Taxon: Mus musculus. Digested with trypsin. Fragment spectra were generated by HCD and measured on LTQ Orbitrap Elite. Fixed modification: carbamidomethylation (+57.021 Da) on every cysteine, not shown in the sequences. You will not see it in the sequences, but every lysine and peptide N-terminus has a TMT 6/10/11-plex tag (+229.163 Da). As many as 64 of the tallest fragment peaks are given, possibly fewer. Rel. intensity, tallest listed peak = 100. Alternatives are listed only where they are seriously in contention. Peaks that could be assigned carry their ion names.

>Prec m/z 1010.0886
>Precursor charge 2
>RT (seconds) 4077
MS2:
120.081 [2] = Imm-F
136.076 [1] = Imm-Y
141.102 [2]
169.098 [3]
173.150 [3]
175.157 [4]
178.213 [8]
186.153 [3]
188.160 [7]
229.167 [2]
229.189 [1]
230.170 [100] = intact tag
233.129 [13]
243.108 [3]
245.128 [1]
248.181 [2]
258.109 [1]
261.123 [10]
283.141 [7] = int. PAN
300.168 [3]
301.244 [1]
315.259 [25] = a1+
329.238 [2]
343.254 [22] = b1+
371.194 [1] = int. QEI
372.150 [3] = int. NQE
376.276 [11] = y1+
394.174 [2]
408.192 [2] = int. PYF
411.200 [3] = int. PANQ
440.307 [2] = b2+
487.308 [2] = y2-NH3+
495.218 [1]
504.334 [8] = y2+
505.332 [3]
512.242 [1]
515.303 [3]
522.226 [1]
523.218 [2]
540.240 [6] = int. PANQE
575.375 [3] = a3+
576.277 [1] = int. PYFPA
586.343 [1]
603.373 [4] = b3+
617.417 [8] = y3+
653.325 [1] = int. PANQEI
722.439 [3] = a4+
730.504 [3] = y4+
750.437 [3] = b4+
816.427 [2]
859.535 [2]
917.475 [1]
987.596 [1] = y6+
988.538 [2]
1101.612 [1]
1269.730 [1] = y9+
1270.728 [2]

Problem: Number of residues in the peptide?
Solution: 13 residues.

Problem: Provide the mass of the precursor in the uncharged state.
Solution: 2018.163 Da. Working: subtract the proton mass 1.00728 from the m/z, then multiply by 2.

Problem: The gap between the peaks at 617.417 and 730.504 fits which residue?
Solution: Delta = 113.087; match: leucine or isoleucine (L/I) (residue mass 113.084).

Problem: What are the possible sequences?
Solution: IPYFPANQEILQK (99%)

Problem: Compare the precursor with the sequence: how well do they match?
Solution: The calculated m/z equals 1010.0876; accordingly, the error equals +1.0 ppm.

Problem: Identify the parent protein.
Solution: Adenylosuccinate synthetase isozyme 1 (Adss1, P28650), residues 386 to 398.

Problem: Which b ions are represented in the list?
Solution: b1, b2, b3 and b4.

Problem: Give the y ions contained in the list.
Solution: y1, y2, y3, y4, y6 and y9.